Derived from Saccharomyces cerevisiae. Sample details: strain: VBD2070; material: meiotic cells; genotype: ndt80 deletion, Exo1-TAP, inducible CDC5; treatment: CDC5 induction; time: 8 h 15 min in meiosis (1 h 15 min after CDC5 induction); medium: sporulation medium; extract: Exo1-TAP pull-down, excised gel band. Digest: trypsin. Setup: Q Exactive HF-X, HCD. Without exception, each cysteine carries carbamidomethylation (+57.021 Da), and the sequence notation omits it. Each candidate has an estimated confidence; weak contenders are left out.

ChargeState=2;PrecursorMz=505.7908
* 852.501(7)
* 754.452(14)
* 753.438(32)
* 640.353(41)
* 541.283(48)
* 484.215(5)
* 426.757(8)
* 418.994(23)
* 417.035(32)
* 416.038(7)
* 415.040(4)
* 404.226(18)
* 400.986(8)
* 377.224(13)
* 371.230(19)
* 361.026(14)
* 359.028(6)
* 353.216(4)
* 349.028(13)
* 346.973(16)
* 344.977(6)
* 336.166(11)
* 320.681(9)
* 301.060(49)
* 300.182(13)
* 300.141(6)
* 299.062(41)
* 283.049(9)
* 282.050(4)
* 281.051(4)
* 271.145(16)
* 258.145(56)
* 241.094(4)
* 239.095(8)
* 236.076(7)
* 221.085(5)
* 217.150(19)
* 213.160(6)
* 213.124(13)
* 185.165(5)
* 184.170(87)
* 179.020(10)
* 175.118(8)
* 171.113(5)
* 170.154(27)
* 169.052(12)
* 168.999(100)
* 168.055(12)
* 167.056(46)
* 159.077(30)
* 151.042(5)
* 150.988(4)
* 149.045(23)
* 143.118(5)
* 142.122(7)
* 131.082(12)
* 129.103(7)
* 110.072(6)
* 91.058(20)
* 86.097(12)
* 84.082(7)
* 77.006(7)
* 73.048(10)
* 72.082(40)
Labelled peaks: y1 +R 175.12, y4 +SAA 404.23, y5 +H 541.28, y5++ 271.15, y6 +V 640.35, y6++ 320.68, y7 +L 753.44, y7++ 377.22, y8 +V 852.50, y8++ 426.76, b2 +SA 159.08, b3 +V 258.15, b4 +L 371.23, b4-H2O 353.22, a2 131.08, V immonium 72.08, L/I immonium 86.10, H immonium 110.07
Putative IDs:
* SAVLVHSAAR (prob. 0.99)
Modified residues: none; Theoretical neutral mass: 1009.5669 Da; Error: +0.2 ppm; Bonds covered: 6 of 9; Protein match: Carnitine O-acetyltransferase YAT2 (YAT2, P40017); Location: 138-147; Organism: Saccharomyces cerevisiae; Order not shown by the fragments: S1-A2, S7-A9